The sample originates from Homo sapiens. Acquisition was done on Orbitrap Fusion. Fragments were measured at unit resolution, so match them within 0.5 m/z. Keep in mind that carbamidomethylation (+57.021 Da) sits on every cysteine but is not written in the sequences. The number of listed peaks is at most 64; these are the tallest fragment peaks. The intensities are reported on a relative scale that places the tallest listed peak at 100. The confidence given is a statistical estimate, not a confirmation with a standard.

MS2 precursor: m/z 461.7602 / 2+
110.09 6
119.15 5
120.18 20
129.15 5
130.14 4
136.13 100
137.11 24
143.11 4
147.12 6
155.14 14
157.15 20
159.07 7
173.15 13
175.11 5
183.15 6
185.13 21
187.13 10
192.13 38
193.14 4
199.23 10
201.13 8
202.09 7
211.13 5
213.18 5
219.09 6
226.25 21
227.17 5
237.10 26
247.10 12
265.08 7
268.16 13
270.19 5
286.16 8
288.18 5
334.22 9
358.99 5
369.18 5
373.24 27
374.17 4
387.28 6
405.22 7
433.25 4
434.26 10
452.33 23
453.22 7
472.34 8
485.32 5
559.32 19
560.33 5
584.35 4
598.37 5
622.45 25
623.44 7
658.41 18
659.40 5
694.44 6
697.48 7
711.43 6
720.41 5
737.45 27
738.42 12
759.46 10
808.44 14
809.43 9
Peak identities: 120.18 Imm-F | 155.14 y1 | 226.25 y2 | 237.10 a2 | 247.10 b2-18 | 265.08 b2 | 373.24 y3 | 374.17 y3 isotope | 433.25 b4-18 | 472.34 y4 | 559.32 y5 | 560.33 y5 isotope | 658.41 y6 | 659.40 y6 isotope | 697.48 b6 | 759.46 y7
Leading candidate: YTVSVFAK[Label:13C(6)15N(2)] [0.99]
PTMs: a heavy SILAC label on K8; Chemical formula: C38[13C]6H67N7[15N]2O12; Error: +0.8 ppm; Share of listed intensity explained: 27%; Backbone bonds with an ion: 7 of 7; From protein: Tyrosine-protein kinase BTK (BTK, Q06187); Residues: 315-322; Organism: Homo sapiens; Precursor neutral mass: 921.506 Da; Order taken from the database: none